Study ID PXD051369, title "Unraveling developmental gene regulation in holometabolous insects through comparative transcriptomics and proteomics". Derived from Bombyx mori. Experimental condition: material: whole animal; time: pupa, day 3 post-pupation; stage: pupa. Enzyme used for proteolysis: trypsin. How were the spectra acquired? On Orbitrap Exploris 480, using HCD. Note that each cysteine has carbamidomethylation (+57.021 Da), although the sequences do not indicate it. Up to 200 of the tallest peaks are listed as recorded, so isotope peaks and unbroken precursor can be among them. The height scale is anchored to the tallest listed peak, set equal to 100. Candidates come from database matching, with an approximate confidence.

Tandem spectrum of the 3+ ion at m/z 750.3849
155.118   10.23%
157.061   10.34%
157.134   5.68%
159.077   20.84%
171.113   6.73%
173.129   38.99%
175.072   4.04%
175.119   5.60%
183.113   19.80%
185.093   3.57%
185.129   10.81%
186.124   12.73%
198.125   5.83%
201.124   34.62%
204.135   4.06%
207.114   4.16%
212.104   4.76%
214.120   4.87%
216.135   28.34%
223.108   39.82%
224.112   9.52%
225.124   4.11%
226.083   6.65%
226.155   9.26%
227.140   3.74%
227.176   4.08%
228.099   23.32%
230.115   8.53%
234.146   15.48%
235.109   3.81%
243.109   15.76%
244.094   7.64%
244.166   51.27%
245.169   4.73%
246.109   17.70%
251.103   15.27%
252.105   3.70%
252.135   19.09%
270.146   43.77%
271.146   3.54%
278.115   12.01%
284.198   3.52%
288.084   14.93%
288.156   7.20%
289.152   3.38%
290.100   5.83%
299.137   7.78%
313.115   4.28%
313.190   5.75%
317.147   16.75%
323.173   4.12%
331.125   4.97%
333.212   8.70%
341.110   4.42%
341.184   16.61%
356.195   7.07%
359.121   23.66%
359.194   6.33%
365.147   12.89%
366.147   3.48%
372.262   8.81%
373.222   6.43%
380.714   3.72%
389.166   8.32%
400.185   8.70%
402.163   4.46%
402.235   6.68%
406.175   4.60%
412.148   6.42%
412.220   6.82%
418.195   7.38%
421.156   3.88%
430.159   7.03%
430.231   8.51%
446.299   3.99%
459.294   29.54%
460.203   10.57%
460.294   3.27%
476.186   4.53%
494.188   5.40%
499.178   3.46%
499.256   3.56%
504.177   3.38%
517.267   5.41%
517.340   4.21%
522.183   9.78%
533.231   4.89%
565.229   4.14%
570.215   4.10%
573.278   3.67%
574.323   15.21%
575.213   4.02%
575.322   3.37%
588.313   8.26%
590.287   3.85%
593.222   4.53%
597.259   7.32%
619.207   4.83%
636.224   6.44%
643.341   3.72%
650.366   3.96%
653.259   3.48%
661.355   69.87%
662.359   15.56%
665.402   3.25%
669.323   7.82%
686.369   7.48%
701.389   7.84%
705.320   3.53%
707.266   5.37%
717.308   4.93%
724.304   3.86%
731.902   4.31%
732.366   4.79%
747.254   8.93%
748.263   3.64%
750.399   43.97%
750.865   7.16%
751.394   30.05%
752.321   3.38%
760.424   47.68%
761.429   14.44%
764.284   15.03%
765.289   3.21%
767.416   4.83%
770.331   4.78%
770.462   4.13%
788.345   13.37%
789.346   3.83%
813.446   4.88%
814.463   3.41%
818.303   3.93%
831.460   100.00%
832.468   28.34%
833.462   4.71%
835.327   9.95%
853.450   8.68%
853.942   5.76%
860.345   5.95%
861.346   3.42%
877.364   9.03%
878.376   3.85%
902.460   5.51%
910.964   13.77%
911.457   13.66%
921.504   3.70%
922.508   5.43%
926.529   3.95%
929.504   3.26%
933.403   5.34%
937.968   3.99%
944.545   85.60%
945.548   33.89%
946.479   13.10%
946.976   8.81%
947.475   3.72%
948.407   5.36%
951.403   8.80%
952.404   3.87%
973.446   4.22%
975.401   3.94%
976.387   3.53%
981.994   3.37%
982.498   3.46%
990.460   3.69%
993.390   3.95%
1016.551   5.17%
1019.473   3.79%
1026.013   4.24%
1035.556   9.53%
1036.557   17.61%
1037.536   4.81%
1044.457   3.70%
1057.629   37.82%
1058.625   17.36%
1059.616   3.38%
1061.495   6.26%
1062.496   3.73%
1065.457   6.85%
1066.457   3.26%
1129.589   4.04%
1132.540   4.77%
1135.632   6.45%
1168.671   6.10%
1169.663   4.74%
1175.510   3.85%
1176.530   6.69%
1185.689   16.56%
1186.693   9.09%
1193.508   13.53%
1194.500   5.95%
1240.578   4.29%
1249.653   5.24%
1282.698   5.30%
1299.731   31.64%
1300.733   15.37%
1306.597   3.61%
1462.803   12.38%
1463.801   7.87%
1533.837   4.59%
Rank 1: LSSAANGDAYNQLLAVSDSKPK (confidence 99%)
Modifications: none | Calculated mass: 2248.1335 Da | Error: -0.3 ppm | Bonds covered: 18 of 21 | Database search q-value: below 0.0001 | Species: Bombyx mori | Measured neutral mass: 2248.133 Da
Identified fragments:
m/z 157.061: int(SS-H2O)
m/z 157.134: int(LA-CO)
m/z 159.077: int(SA)
m/z 171.113: int(AV)
m/z 173.129: a2
m/z 175.072: int(SS)
m/z 183.113: b2-H2O
m/z 185.129: int(LA)
m/z 198.125: int(SK-H2O)
m/z 201.124: b2
m/z 207.114: int(AY-CO)
m/z 212.104: int(SAA-H2O)
m/z 216.135: int(SK)
m/z 226.155: y2-H2O
m/z 227.140: y2-NH3
m/z 227.176: int(LL)
m/z 228.099: int(SSA-H2O)
m/z 230.115: int(SAA)
m/z 235.109: int(AY)
m/z 243.109: int(NQ)
m/z 244.094: int(GDA)
m/z 244.166: y2
m/z 245.169: y2 13C
m/z 246.109: int(SSA)
m/z 270.146: b3-H2O
m/z 278.115: int(YN)
m/z 284.198: int(LAV)
m/z 288.156: b3
m/z 290.100: int(SDS)
m/z 313.190: int(SKP)
m/z 317.147: int(SSAA)
m/z 341.184: b4-H2O
m/z 356.195: int(NQL)
m/z 359.194: b4
m/z 372.262: y3
m/z 380.714: y7++
m/z 389.166: int(VSDS)
m/z 402.235: a5
m/z 406.175: int(YNQ)
m/z 412.220: b5-H2O
m/z 418.195: int(SDSK)
m/z 430.231: b5
m/z 459.294: y4
m/z 460.294: y4 13C
m/z 574.323: y5
m/z 575.322: y5 13C
m/z 643.341: y6-H2O
m/z 650.366: y12++
m/z 661.355: y6
m/z 662.359: y6 13C
m/z 731.902: y13++
m/z 760.424: y7
m/z 761.429: y7 13C
m/z 767.416: y14++
m/z 770.331: b9-NH3
m/z 813.446: y8-H2O
m/z 831.460: y8
m/z 832.468: y8 13C
m/z 853.450: y16++
m/z 926.529: y9-H2O
m/z 933.403: b10-NH3
m/z 944.545: y9
m/z 945.548: y9 13C
m/z 1057.629: y10
m/z 1058.625: y10 13C
m/z 1168.671: y11-NH3
m/z 1175.510: b12-NH3
m/z 1185.689: y11
m/z 1186.693: y11 13C
m/z 1282.698: y12-NH3
m/z 1299.731: y12
m/z 1300.733: y12 13C
m/z 1462.803: y13
m/z 1463.801: y13 13C
m/z 1533.837: y14
Likely interfering peptide: SYNVNEQFALVSK, 2+, precursor 749.88. Ions: y2 234.146, b2 251.103, y3 333.212, b3 365.147, y4 446.299, y5 517.340, y8 921.504, y9 1035.556